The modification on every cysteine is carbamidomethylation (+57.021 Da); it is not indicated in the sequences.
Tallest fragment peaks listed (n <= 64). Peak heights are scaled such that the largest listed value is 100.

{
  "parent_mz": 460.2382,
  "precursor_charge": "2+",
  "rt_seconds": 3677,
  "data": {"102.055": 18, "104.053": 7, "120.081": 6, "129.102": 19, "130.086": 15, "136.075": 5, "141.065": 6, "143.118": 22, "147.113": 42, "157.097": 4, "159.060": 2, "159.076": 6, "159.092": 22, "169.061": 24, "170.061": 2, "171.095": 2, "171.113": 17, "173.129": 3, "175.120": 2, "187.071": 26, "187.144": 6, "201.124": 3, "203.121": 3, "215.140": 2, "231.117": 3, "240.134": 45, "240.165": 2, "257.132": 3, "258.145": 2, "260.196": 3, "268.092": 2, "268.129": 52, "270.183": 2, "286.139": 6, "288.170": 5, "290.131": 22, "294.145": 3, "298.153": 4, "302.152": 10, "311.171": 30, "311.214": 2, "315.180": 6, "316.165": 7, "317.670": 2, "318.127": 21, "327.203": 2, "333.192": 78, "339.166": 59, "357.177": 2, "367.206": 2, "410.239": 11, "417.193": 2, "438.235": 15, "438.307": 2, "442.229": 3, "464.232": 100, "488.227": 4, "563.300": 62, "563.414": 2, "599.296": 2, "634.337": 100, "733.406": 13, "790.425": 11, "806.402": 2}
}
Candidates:
1. EGVAVMWK (99%)
Modifications: none
Molecular formula: C42H66N10O11S
Share of listed intensity explained: 84%
Bond coverage: 7 of 7
Precursor neutral mass: 918.462 Da
Matched peaks: 102.06 [a1]; 104.05 [Imm-M]; 129.10 [y1-H2O]; 130.09 [y1-NH3]; 143.12 [internal VA-CO]; 147.11 [y1]; 157.10 [internal GV]; 159.08 [a2]; 159.09 [Imm-W]; 169.06 [b2-H2O]; 171.11 [internal VA]; 187.07 [b2]; 203.12 [internal VM-CO]; 231.12 [internal VM]; 258.15 [a3]; 268.13 [b3-H2O]; 270.18 [internal VAV]; 286.14 [b3]; 290.13 [internal MW-CO]; 302.15 [internal AVM]; 315.18 [y2-H2O]; 316.17 [y2-NH3]; 317.67 [y5(2+)]; 318.13 [internal MW]; 327.20 [internal GVAV]; 333.19 [y2]; 339.17 [b4-H2O]; 357.18 [b4]; 367.21 [y6(2+)]; 417.19 [internal VMW]; 438.24 [b5-H2O]; 464.23 [y3]; 563.30 [y4]; 634.34 [y5]; 733.41 [y6]; 790.43 [y7]

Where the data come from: Digestion: trypsin. Acquisition details: instrument Orbitrap Exploris 480, fragmentation HCD.